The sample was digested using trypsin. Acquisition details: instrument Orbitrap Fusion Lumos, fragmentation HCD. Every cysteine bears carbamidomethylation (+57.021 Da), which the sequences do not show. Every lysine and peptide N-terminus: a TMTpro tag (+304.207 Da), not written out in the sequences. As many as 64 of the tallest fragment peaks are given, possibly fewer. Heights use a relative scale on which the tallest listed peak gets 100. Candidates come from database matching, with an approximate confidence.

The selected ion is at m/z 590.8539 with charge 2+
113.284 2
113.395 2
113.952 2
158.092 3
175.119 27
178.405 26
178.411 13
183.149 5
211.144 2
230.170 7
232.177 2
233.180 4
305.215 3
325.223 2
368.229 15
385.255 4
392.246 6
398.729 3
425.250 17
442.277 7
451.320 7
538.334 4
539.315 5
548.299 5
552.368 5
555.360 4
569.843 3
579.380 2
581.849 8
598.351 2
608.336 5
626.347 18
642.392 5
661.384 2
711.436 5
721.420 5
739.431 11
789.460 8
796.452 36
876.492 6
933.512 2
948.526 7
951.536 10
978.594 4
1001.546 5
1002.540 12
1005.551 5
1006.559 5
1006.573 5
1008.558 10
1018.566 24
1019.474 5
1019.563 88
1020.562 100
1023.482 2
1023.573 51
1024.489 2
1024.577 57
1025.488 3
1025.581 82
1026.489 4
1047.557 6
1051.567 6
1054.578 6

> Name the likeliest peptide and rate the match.
SFSLGPLR [almost certain]

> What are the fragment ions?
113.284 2 unknown
113.395 2 unknown
113.952 2 unknown
158.092 3 y1-NH3
175.119 27 y1
178.405 26 unknown
178.411 13 unknown
183.149 5 unknown
211.144 2 unknown
230.170 7 unknown
232.177 2 unknown
233.180 4 unknown
305.215 3 intact tag
325.223 2 unknown
368.229 15 y3-NH3
385.255 4 y3
392.246 6 b1
398.729 3 unknown
425.250 17 y4-NH3
442.277 7 y4
451.320 7 unknown
538.334 4 y5-NH3
539.315 5 b2
548.299 5 unknown
552.368 5 unknown
555.360 4 y5
569.843 3 unknown
579.380 2 unknown
581.849 8 p-H2O 2+
598.351 2 a3
608.336 5 b3-H2O
626.347 18 b3
642.392 5 y6
661.384 2 unknown
711.436 5 a4
721.420 5 b4-H2O
739.431 11 b4
789.460 8 y7
796.452 36 b5
876.492 6 unknown
933.512 2 unknown
948.526 7 unknown
951.536 10 unknown
978.594 4 unknown
1001.546 5 unknown
1002.540 12 unknown
1005.551 5 unknown
1006.559 5 unknown
1006.573 5 unknown
1008.558 10 unknown
1018.566 24 unknown
1019.474 5 unknown
1019.563 88 unknown
1020.562 100 unknown
1023.482 2 unknown
1023.573 51 unknown
1024.489 2 unknown
1024.577 57 unknown
1025.488 3 unknown
1025.581 82 unknown
1026.489 4 unknown
1047.557 6 unknown
1051.567 6 unknown
1054.578 6 unknown

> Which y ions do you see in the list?
y1, y3, y4, y5, y6 and y7.

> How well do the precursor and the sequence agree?
The expected m/z is 590.8541, making the error -0.3 ppm.

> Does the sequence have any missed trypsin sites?
No, none.